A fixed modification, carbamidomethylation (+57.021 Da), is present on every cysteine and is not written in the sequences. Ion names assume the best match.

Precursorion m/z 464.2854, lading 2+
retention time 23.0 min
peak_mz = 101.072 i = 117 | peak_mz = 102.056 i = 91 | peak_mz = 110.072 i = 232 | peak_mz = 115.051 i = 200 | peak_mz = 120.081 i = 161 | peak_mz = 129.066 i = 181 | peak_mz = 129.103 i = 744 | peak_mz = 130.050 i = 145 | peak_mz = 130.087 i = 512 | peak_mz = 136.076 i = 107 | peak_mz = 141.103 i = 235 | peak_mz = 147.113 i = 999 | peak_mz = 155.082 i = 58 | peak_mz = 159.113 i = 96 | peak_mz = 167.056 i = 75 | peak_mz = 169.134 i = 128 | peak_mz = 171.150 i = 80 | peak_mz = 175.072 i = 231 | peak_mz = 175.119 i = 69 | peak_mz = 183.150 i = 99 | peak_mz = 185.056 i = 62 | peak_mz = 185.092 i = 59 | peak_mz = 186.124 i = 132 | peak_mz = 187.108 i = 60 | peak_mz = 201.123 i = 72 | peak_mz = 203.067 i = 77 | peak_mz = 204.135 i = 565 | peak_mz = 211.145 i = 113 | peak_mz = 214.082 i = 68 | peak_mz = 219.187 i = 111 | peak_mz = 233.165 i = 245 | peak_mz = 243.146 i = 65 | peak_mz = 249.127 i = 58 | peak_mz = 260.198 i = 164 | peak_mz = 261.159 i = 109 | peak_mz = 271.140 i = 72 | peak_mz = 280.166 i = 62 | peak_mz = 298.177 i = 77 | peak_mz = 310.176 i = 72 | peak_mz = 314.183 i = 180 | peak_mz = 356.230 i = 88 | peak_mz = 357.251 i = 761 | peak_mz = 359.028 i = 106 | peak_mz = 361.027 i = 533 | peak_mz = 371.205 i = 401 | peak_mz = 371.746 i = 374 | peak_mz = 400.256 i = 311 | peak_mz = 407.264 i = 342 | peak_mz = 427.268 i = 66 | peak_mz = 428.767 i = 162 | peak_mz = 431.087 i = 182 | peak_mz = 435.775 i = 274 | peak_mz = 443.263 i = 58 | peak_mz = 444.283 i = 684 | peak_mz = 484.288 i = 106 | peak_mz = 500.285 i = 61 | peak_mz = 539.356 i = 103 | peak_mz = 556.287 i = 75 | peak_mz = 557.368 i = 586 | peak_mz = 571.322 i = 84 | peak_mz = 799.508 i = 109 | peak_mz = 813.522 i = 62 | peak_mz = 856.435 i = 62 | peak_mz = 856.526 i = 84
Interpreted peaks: 101.07: a2, 129.07: b2, 129.10: y1-18, 130.09: y1-17, 147.11: y1, 183.15: internal PL-28, 185.09: internal SP, 201.12: internal LS, 211.15: internal PL, 260.20: y2, 280.17: internal LSP-18, 298.18: internal LSP, 356.23: internal K[GG]L, 357.25: y3, 371.21: b3, 400.26: y6^2+, 428.77: y7^2+, 443.26: internal K[GG]LS, 444.28: y4, 484.29: b4, 500.29: internal GK[GG]LS, 539.36: y5-18, 557.37: y5, 571.32: b5, 799.51: y6, 856.53: y7
Hits:
1. AGK[GG]LSPLK | very strong
Mods: a diglycine remnant of ubiquitin on K3
Formula: C41H74N12O12
Calculated mass: 926.5549 Da
Error: +1.4 ppm
Stretches of unproven order: none

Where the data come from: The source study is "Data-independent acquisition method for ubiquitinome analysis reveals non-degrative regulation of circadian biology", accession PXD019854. Taxonomy: Homo sapiens. Recorded for this sample: strain: U2OS; material: cells; treatment: MG132 (proteasome inhibitor); dose: 10 µM; time: 4 h; medium: DMEM with 10% fetal bovine serum; extract: diGly (K-ε-GG) antibody enrichment; fraction: pool P2. Digestion: trypsin. These are HCD spectra acquired on Q Exactive.